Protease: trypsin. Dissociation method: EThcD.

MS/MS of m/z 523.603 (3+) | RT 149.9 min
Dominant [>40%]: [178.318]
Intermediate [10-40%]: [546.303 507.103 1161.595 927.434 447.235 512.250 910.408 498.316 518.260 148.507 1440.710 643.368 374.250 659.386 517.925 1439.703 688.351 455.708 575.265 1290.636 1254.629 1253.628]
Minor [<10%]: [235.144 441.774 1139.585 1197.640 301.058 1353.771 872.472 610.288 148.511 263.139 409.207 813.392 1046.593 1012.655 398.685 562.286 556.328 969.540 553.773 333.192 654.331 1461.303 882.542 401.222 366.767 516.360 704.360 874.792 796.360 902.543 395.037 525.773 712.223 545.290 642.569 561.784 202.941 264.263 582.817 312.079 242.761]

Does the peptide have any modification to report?
No.

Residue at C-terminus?
Residue: lysine (K).

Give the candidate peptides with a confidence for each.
{"YVEAFWNLVNWK": "99%"}

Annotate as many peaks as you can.
333.192: y2
447.235: y3
546.303: y4
659.386: y5
643.368: z5
1161.595: z9
1290.636: z10
263.139: b2
610.288: b5
796.360: b6
910.408: b7
409.207: c3
813.392: c6
927.434: c7
1139.585: c9
1253.628: c10
1439.703: c11
235.144: a2
517.925: parent-NH3 3+
518.260: parent-NH3 3+ isotope
1254.629: c10 isotope
1440.710: c11 isotope